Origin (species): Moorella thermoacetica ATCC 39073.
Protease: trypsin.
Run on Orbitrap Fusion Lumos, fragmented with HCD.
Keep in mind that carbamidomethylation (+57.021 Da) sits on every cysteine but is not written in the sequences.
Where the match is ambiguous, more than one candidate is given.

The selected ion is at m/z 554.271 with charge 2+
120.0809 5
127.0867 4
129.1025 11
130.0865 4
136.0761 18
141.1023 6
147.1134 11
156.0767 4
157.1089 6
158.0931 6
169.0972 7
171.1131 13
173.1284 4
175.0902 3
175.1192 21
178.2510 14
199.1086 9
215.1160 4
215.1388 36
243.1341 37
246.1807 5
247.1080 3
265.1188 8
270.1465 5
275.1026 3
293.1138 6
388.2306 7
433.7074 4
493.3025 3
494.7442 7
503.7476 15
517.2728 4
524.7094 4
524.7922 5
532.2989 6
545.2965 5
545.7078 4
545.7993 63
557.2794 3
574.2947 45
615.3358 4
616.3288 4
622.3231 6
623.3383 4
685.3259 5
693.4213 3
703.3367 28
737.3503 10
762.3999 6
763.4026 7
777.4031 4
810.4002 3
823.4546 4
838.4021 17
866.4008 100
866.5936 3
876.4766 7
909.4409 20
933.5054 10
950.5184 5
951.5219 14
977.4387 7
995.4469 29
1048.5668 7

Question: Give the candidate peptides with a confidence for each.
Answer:
#1 TPATDASSMVK, 0.99

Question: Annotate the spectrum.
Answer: 147.1134 y1 | 246.1807 y2 | 622.3231 y6 | 737.3503 y7 | 838.4021 y8 | 909.4409 y9 | 503.7476 y10++ | 199.1086 b2 | 270.1465 b3 | 129.1025 y1-H2O | 130.0865 y1-NH3 | 494.7442 y10-H2O++ | 171.1131 a2

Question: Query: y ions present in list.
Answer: y1, y2, y6, y7, y8, y9 and y10.

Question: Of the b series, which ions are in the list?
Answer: b2 and b3.

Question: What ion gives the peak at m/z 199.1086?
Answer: The m/z 199.1086 peak is b2, meaning the first 2 residues (TP), charge 1+.